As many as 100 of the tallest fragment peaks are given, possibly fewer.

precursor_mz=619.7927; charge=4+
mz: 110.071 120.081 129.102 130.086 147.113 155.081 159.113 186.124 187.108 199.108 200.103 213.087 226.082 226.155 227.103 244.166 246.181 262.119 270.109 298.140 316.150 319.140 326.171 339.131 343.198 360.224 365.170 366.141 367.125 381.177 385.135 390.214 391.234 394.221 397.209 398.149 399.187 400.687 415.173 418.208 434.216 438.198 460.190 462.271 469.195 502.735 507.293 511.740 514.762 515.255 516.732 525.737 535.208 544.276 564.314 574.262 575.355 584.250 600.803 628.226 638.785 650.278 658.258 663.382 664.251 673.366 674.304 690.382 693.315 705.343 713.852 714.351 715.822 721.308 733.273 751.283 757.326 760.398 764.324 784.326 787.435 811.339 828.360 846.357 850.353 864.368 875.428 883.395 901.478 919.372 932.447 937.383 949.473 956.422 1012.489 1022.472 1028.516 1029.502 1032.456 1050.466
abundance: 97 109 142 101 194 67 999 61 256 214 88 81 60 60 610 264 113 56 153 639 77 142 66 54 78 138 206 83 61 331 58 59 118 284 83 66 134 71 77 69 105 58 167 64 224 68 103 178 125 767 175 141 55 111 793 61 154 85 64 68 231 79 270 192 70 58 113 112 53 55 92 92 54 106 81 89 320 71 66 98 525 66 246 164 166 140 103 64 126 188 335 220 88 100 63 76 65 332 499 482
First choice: SVEMHHESIPEAT[Dehydrated]PGDNVGFNVK
Probability correct: 60%
Alternatives: SVEMHHESIPEATPGD[Dehydrated]NVGFNVK [15%]
Fragment ions (first sequence):
ion	m/z
y1	147.113
y2	246.181
y3	360.224
y4	507.293
y5	564.314
y6	663.382
y9	949.473
y12^2	600.803
y14^2	713.852
b2	187.108
b3	316.150
b5	584.250
b6	721.308
b7	850.353
b8	937.383
b8^2	469.195
b9	1050.466
b9^2	525.737
b10^2	574.262
b11^2	638.785
b12^2	674.304
b13^2	715.822
y1-H2O	129.102
y1-NH3	130.086
y3-NH3	343.198
y7-NH3	760.398
y8-NH3	875.428
y9-NH3	932.447
y10-H2O	1028.516
y10-NH3	1029.502
y10-H2O^2	514.762
y10-NH3^2	515.255
y14-NH3^2	705.343
b3-H2O	298.140
b8-H2O	919.372
b8-H2O^2	460.190
b9-H2O	1032.456
b9-H2O^2	516.732
a2	159.113
a6	693.315
a9	1022.472
int. AT[Dehydrated]	155.081
int. PE-CO	199.108
int. PE	227.103
int. FN	262.119
int. PGD	270.109
int. GFN	319.140
int. PEAT[Dehydrated]	381.177
int. EMH	398.149
int. NVGF	418.208
int. EMHH	535.208
immonium H	110.071
immonium F	120.081
y14^2 iso1	714.351

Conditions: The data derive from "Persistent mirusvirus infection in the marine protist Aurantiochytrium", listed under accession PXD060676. Recorded for this sample: organism: Aurantiochytrium limacinum; strain: ATCC MYA-1381. Proteins were cut into peptides with trypsin. Spectra from Orbitrap Fusion Lumos, fragmentation method HCD.